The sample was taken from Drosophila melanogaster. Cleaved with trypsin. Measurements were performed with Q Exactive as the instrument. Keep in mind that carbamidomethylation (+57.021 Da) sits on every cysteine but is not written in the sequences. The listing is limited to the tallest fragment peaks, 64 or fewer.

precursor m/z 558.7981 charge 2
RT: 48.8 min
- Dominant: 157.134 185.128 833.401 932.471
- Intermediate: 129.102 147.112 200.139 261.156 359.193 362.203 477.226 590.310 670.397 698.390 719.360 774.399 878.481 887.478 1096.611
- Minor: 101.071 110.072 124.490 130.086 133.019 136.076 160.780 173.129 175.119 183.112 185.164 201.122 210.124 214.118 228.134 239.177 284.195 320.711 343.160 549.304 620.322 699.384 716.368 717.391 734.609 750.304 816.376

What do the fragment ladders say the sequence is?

The precursor's neutral mass is 1115.582 Da, given m/z 558.7981 and charge 2+.

y series read C-terminus first; origin at water plus a proton (19.018):
y1 147.112: +128.094 = K
y2 261.156: +114.044 = N
y3 362.203: +101.047 = T
y4 477.226: +115.023 = D
y5 590.310: +113.084 = L/I
y6 719.360: +129.050 = E
y7 833.401: +114.041 = N
y8 932.471: +99.070 = V
Last y -> MH+ (whole peptide): 184.12 = possibly A + L/I

b fragments, read from the N-terminus, starting with one proton (1.007):
b2 185.128: +184.121 = possibly A + L/I
b3 284.195: +99.067 = V

Together the steps give [184.121]VNELDTNK, with each open stretch written as its mass. L = Leu or Ile.

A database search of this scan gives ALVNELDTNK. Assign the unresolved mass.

The gap of 184.121 is AL, calculated 184.121.
Total: 1115.582 Da calculated, 1115.582 Da from the precursor.

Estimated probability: 0.99
Marked peaks:
a2: 157.134
b2: 185.128
y7: 833.401
y8: 932.471
y5: 590.310
y4: 477.226
y1-H2O: 129.102
y6: 719.360
y1: 147.112
y3: 362.203
y2: 261.156
b3: 284.195
y7-NH3: 816.376
VNE internal: 343.160
VN internal: 214.118
y1-NH3: 130.086